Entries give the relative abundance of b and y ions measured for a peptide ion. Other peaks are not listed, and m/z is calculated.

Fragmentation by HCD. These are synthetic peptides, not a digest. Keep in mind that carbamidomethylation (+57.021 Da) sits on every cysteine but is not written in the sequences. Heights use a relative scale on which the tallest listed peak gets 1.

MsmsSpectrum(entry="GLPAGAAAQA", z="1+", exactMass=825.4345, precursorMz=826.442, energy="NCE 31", ions=[(218.114, 0.18, "y2"), (268.166, 0.09, "b3"), (289.151, 0.09, "y3"), (339.203, 0.11, "b4"), (360.188, 0.08, "y4"), (396.224, 0.10, "b5"), (467.261, 0.41, "b6"), (488.246, 0.06, "y6"), (538.298, 0.41, "b7"), (609.336, 0.30, "b8"), (656.336, 1.00, "y8"), (737.394, 0.10, "b9")])

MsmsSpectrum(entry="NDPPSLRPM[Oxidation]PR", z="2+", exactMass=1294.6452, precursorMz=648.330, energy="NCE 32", ions=[(175.119, 0.01, "y1"), (230.077, 0.01, "b2"), (272.172, 0.01, "y2"), (327.130, 0.01, "b3"), (436.742, 0.01, "y7 2+"), (485.269, 0.01, "y8 2+"), (516.260, 0.01, "y4"), (533.795, 1.00, "y9 2+")])

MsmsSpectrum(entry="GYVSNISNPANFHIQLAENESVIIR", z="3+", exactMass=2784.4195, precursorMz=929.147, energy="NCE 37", ions=[(175.119, 0.34, "y1"), (221.092, 0.81, "b2"), (288.203, 0.11, "y2"), (320.160, 0.19, "b3"), (401.287, 0.13, "y3"), (407.193, 0.08, "b4"), (500.355, 0.06, "y4"), (521.235, 0.03, "b5"), (587.388, 0.25, "y5"), (634.320, 0.11, "b6"), (716.430, 0.09, "y6"), (761.423, 0.19, "y13 2+"), (830.473, 0.31, "y7"), (891.979, 0.03, "y15 2+"), (959.516, 0.26, "y8"), (976.023, 0.31, "y17 2+"), (1030.553, 0.52, "y9"), (1076.561, 0.11, "y19 2+"), (1143.637, 0.48, "y10"), (1271.695, 1.00, "y11"), (1384.779, 0.70, "y12"), (1521.838, 0.42, "y13"), (1668.907, 0.10, "y14"), (1782.950, 0.08, "y15")])

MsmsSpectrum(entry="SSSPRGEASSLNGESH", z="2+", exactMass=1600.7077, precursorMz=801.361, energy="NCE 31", ions=[(156.077, 1.00, "y1"), (243.109, 0.76, "y2"), (372.151, 0.07, "y3"), (429.173, 0.34, "y4"), (543.216, 0.11, "y5"), (615.789, 0.08, "b13 2+"), (701.321, 0.14, "b7"), (859.390, 0.10, "b9"), (946.422, 0.11, "b10"), (1059.506, 0.33, "b11"), (1173.549, 0.16, "b12"), (1359.614, 0.36, "b14"), (1446.646, 0.26, "b15")])

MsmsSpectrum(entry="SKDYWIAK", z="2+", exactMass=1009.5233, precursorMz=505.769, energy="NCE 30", ions=[(147.113, 0.22, "y1"), (216.134, 0.24, "b2"), (218.150, 0.33, "y2"), (331.161, 0.12, "b3"), (331.234, 0.16, "y3"), (340.656, 0.01, "b5 2+"), (462.253, 0.18, "y7 2+"), (494.225, 0.04, "b4"), (517.313, 0.12, "y4"), (680.304, 0.03, "b5"), (793.388, 0.09, "b6"), (795.404, 1.00, "y6"), (864.425, 0.05, "b7"), (923.499, 0.01, "y7")])

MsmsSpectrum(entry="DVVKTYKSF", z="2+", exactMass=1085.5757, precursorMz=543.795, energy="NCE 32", ions=[(166.086, 1.00, "y1"), (215.103, 0.86, "b2"), (253.118, 0.57, "y2"), (314.171, 0.13, "b3"), (381.213, 0.24, "y3"), (387.213, 0.14, "y6 2+"), (436.747, 0.33, "y7 2+"), (442.266, 0.09, "b4"), (461.256, 0.18, "b8 2+"), (543.314, 0.18, "b5"), (645.324, 0.35, "y5"), (706.377, 0.15, "b6"), (773.419, 0.71, "y6"), (834.472, 0.14, "b7"), (872.488, 0.54, "y7")])

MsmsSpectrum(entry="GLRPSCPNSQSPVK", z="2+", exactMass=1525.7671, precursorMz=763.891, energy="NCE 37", ions=[(147.113, 0.59, "y1"), (171.113, 0.05, "b2"), (246.181, 0.18, "y2"), (327.214, 0.48, "b3"), (343.234, 1.00, "y3"), (430.266, 0.39, "y4"), (441.716, 0.07, "b8 2+"), (485.232, 0.22, "b9 2+"), (511.299, 0.05, "b5"), (592.777, 0.15, "b11 2+"), (645.357, 0.06, "y6"), (671.329, 0.56, "b6"), (856.452, 0.21, "y8"), (882.425, 0.34, "b8"), (969.457, 0.31, "b9"), (1097.516, 0.33, "b10"), (1184.548, 0.61, "b11"), (1200.568, 0.23, "y11"), (1380.669, 0.08, "b13")])

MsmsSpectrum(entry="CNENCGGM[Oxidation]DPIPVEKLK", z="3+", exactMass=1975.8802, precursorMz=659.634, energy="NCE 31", ions=[(147.113, 0.06, "y1"), (260.197, 0.05, "y2"), (275.081, 0.10, "b2"), (357.231, 0.24, "y6 2+"), (388.292, 0.07, "y3"), (404.123, 0.06, "b3"), (462.300, 0.03, "y8 2+"), (517.334, 0.08, "y4"), (518.166, 0.06, "b4"), (616.403, 0.05, "y5"), (650.352, 0.03, "y12 2+"), (678.197, 0.05, "b5"), (713.456, 1.00, "y6"), (730.368, 0.04, "y13 2+"), (735.219, 0.02, "b6"), (787.389, 0.05, "y14 2+"), (792.240, 0.05, "b7"), (826.540, 0.04, "y7"), (851.911, 0.04, "y15 2+"), (923.592, 0.17, "y8"), (939.275, 0.01, "b8"), (1038.619, 0.05, "y9"), (1054.302, 0.14, "b9")])

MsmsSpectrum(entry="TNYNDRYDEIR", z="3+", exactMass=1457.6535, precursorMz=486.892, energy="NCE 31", ions=[(175.119, 0.18, "y1"), (216.098, 0.17, "b2"), (288.203, 0.38, "y2"), (417.246, 0.18, "y3"), (426.222, 0.22, "y6 2+"), (483.736, 0.15, "y7 2+"), (532.273, 0.09, "y4"), (540.757, 0.36, "y8 2+"), (622.289, 1.00, "y9 2+"), (679.310, 0.54, "y10 2+"), (695.336, 0.09, "y5")])